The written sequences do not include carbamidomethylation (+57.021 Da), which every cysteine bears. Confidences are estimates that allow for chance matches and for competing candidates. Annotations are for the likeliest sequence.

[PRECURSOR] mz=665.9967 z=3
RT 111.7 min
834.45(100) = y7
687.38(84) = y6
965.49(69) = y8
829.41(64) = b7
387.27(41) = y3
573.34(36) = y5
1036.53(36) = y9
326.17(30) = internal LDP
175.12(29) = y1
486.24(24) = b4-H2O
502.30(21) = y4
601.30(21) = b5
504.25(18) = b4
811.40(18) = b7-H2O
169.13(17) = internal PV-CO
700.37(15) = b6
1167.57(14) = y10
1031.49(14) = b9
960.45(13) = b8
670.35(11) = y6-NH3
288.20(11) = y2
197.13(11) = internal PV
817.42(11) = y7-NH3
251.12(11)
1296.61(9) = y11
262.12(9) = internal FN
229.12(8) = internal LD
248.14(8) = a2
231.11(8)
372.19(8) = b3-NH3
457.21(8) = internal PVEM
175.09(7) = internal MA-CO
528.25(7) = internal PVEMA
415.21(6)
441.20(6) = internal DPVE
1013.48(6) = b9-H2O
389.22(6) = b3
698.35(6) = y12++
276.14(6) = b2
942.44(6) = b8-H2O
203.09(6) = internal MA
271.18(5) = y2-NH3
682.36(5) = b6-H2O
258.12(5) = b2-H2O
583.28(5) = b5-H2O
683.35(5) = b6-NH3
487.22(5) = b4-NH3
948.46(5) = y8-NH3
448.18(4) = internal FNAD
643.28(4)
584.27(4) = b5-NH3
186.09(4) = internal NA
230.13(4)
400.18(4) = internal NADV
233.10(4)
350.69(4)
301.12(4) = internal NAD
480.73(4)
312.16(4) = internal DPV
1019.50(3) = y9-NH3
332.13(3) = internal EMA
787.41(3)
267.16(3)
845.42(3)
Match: QFLDPVEMAMFNADVIR [99%]
Modifications: none
Calculated mass: 1994.9594 Da
Share of listed intensity explained: 94%
Cleavages seen: 15 of 16
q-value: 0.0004

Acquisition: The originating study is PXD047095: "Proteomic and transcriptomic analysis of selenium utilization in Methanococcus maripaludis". The biological source of the sample is Methanococcus maripaludis. Conditions of this sample: strain: JJ (DSM 2067); genome: CP026606; material: cells; medium: McSe medium. Peptides were generated by digestion with trypsin. The measurements used Q Exactive as the mass spectrometer and HCD for fragmentation.